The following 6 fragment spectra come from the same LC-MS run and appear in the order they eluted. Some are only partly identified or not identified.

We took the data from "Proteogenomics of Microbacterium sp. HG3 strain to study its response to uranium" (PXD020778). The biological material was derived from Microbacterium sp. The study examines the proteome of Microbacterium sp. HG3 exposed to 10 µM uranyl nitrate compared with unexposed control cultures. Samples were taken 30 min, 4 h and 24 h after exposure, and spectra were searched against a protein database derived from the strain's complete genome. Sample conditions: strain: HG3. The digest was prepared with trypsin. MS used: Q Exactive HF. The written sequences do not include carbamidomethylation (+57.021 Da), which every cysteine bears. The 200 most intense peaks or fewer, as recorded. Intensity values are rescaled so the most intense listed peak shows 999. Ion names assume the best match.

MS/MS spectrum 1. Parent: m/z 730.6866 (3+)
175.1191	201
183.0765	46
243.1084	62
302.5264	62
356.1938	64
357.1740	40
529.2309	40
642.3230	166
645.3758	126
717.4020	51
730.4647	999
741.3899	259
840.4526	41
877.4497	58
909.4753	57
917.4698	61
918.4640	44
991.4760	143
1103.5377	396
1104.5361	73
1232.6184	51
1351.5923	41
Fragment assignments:
175.1191 y1
529.2309 b5
642.3230 b6
717.4020 y6
741.3899 b7
840.4526 b8
877.4497 y7
909.4753 b9-H2O
1103.5377 y9
1104.5361 y9 isotope
Possible identities: {"RAADDLVVSCPECGCILVR": "90%"}
Modifications: only the fixed ones
Formula: C89H152N28O30S3
Calculated mass: 2189.0391 Da

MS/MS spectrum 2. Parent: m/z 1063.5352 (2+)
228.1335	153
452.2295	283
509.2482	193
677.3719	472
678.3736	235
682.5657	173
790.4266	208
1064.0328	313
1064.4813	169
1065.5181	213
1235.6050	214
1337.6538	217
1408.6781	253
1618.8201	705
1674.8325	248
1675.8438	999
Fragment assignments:
228.1335 b2
452.2295 b4
509.2482 b5
677.3719 y7
678.3736 y7 isotope
790.4266 b8
1065.5181 y11
1235.6050 y13
1674.8325 y18
Possible identities: {"INSHGPIATGLSGEDAGLFGGR": "90%"}
Modifications: none
Formula: C91H144N28O31
Calculated mass: 2125.0552 Da

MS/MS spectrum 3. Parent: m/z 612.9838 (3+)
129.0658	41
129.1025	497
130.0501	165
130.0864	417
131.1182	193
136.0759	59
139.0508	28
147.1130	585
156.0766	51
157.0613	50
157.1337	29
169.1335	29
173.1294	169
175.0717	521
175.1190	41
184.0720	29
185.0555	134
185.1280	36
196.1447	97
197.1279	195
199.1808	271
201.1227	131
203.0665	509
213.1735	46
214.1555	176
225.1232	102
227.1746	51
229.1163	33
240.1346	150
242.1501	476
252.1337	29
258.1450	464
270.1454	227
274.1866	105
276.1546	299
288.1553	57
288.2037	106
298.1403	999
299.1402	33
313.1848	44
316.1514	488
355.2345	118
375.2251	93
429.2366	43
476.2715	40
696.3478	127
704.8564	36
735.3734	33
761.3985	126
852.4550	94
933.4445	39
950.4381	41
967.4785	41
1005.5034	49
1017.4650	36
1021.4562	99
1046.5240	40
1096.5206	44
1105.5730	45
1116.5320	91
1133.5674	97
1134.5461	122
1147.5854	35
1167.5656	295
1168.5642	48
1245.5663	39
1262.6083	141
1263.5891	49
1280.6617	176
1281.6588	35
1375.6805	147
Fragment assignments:
129.1025 y1-H2O
130.0864 y1-NH3
136.0759 Y immonium
147.1130 y1
157.1337 internal-LA-CO
173.1294 internal-SL-CO
175.0717 a2
185.0555 b2-H2O
185.1280 internal-LA
199.1808 internal-LL-CO
201.1227 internal-SL
203.0665 b2
214.1555 internal-LQ-CO
227.1746 internal-LL
229.1163 internal-VE
242.1501 internal-LQ
258.1450 y2-H2O
276.1546 y2
288.1553 a3
298.1403 b3-H2O
313.1848 internal-QLA
316.1514 b3
355.2345 internal-LLQ
375.2251 y3
429.2366 b4
476.2715 y4
696.3478 y6
704.8564 y12++
761.3985 y13++
852.4550 y7
967.4785 y8
1096.5206 y9
1167.5656 y10
1168.5642 y10 isotope
1280.6617 y11
1281.6588 y11 isotope
Possible identities: {"DSLLQLAEDRGYTVEK": "99%"}
Modifications: none
Formula: C79H129N21O29
Calculated mass: 1835.9265 Da

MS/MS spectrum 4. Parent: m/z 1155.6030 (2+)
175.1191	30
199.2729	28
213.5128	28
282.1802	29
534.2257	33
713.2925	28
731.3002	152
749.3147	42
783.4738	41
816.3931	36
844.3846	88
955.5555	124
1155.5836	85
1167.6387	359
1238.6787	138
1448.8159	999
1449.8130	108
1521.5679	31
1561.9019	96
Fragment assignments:
175.1191 y1
282.1802 internal-PLA
534.2257 b5
731.3002 b8-H2O
749.3147 b8
783.4738 y7
844.3846 b9-H2O
955.5555 y9
1167.6387 y11
1238.6787 y12
1448.8159 y14
1449.8130 y14 isotope
1561.9019 y15
Possible identities: {"AFEDAGGTIPLAPDATPALVEVR": "90%"}
Modifications: none
Formula: C103H164N26O34
Calculated mass: 2309.1903 Da

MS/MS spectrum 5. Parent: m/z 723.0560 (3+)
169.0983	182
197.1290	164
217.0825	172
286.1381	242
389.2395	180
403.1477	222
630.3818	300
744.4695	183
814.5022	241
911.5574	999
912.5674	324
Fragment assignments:
169.0983 internal-AP
217.0825 b2
286.1381 internal-DLG
389.2395 y3
403.1477 b4
630.3818 y6
814.5022 y8
911.5574 y9
912.5674 y9 isotope
Possible identities: {"TDADLGLVDGLDAPALAGLLEK": "45%", "TDADIGLVDGLDAPALAGLIEK": "45%"}
The I/L forms fit the peaks equally well.

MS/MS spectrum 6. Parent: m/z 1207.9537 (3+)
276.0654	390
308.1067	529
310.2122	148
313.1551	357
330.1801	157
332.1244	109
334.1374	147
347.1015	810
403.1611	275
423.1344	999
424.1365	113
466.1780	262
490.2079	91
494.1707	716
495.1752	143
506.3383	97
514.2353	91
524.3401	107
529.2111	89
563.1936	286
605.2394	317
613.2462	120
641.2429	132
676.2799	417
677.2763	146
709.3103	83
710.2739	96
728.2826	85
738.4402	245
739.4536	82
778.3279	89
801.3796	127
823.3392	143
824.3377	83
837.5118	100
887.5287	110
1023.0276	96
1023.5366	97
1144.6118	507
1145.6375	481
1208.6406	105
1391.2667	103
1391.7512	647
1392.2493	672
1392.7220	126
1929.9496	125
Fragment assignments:
308.1067 b2
310.2122 internal-PIV
347.1015 internal-CDA
423.1344 b3
424.1365 b3 isotope
466.1780 a4
494.1707 b4
495.1752 b4 isotope
613.2462 a5
641.2429 b5
710.2739 b6-H2O
728.2826 b6
823.3392 b7-H2O
824.3377 b7-H2O isotope
887.5287 y7
1144.6118 y9
1391.2667 y25++
Possible identities: {"FCDAFSIPIVTLVDVPGYLPGTDQEWTGVIRR": "90%"}
Modifications: only the fixed ones
Formula: C166H253N41O48S
Calculated mass: 3620.8337 Da